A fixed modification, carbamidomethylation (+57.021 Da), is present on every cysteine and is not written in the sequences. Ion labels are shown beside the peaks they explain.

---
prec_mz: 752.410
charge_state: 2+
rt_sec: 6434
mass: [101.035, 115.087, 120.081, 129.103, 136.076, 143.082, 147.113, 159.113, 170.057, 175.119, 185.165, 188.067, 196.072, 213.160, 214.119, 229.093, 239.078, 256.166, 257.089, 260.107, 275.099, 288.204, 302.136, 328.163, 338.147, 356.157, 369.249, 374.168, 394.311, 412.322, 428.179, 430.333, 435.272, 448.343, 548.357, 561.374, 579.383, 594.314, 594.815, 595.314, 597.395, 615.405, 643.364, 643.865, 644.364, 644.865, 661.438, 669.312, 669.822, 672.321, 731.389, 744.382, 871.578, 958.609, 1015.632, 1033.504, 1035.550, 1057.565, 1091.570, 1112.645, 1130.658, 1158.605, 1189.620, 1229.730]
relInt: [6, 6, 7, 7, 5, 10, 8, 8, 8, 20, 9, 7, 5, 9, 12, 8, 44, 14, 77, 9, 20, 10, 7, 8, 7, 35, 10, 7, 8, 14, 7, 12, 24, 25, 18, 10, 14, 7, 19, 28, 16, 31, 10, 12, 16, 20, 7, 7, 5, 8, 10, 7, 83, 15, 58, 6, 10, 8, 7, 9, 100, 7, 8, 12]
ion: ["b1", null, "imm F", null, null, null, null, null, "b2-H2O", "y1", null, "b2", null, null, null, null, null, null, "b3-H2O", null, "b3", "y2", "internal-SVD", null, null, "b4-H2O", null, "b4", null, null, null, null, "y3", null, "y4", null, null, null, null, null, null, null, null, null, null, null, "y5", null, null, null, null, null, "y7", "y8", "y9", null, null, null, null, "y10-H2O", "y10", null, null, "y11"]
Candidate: (carb)-GSSVDGSPLLLFLR 99%
PTMs: carbamylation on the N-terminus; Monoisotopic mass: 1502.8093 Da; Share of listed intensity explained: 51%; Backbone bonds with an ion: 12 of 13; Source protein: Nucleolar protein 9 (NOP9, Q86U38); Location: 311-324; Taxon: Homo sapiens; Order not fixed by the main ion series: P8-L9

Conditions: The analysed material came from Homo sapiens. Experimental condition: material: bladder tissue; method: LC-MS/MS, Q Exactive HF. Protease used: trypsin. Method used for fragmentation: HCD.